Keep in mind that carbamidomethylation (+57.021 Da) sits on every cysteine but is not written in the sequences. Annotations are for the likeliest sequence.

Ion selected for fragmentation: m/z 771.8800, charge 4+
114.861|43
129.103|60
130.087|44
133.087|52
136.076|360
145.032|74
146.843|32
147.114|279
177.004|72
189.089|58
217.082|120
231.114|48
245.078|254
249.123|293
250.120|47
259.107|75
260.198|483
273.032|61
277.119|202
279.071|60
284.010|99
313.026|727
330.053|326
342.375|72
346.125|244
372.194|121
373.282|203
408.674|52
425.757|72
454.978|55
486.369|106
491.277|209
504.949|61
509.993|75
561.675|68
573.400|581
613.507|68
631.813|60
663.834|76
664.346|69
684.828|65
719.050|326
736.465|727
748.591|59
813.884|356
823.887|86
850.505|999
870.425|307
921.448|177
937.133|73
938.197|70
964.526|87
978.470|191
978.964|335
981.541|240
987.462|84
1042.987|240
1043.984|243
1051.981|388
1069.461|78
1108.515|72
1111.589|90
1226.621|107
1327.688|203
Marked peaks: 147.11 = y1 +K, 260.20 = y2 +L, 373.28 = y3 +I, 486.37 = y4 +L, 573.40 = y5 +S, 736.47 = y6 +Y, 850.51 = y7 +N, 425.76 = y7^2, 981.54 = y8 +M, 491.28 = y8^2, 663.83 = y11^2 +TDE, 277.12 = b2 +EF, 129.10 = y1-H2O, 130.09 = y1-NH3, 964.53 = y8-NH3, 259.11 = b2-H2O, 372.19 = b3-H2O, 921.45 = b16-H2O^2, 978.96 = b17-H2O^2, 249.12 = a2, 189.09 = int. TD-CO, 217.08 = int. TD, 245.08 = int. DE, 346.13 = int. TDE, 136.08 = imm Y
Peptide candidates:
1. EFIAN[+0.9840]HPDYKQDSVITDEMNYSLILK, tentative
2. EFIANHPDYKQ[+0.9840]DSVITDEMNYSLILK, doubtful
3. EFIANHPDYKQDSVITDEMNYSLILK as its M+1 isotope, doubtful
Protein match: Glutamate--cysteine ligase catalytic subunit (GCLC, P48506)

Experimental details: The sample under study is from Homo sapiens. Protease for the digest: trypsin. The data were collected using HCD fragmentation.